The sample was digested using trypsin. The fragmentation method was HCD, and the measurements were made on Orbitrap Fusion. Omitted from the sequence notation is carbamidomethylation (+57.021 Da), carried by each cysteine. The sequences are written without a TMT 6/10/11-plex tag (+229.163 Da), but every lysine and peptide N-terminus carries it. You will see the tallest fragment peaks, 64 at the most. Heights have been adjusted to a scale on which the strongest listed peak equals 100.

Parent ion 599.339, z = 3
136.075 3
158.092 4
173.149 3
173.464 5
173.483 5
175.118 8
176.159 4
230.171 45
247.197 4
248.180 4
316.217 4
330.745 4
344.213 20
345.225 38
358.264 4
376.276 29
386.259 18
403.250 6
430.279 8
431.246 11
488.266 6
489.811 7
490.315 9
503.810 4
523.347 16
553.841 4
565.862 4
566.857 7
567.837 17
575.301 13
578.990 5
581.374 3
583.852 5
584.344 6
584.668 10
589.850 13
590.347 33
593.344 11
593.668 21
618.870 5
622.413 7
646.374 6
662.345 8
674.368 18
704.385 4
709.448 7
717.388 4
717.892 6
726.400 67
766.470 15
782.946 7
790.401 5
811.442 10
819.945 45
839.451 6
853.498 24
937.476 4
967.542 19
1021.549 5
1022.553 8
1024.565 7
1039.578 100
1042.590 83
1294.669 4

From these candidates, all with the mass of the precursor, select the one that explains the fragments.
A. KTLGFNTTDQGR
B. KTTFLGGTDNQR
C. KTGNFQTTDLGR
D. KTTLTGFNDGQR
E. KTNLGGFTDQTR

Chosen: C (KTGNFQTTDLGR). Matches (b and y ions) = 3 for A, 2 for B, 11 for C, 2 for D and 2 for E.

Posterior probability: 98%
Explained peaks:
y1-NH3 158.092
y1 175.118
cleaved tag 230.171
y3 345.225
b4(2+) 430.279
b5(2+) 503.810
b6(2+) 567.837
p-H2O(3+) 593.344
p-NH3(3+) 593.668
y6 662.345
b9-H2O(2+) 717.388
b9-NH3(2+) 717.892
b9(2+) 726.400
b10(2+) 782.946
y7 790.401
b11(2+) 811.442
y8 937.476
Apparently also in the isolation window: NSGSVFK/2 at m/z 598.86, with y1 376.276, b2 431.246, b3 488.266, y2 523.347, b4 575.301, y3 622.413, b5 674.368, y4 709.448, y5 766.470, y6 853.498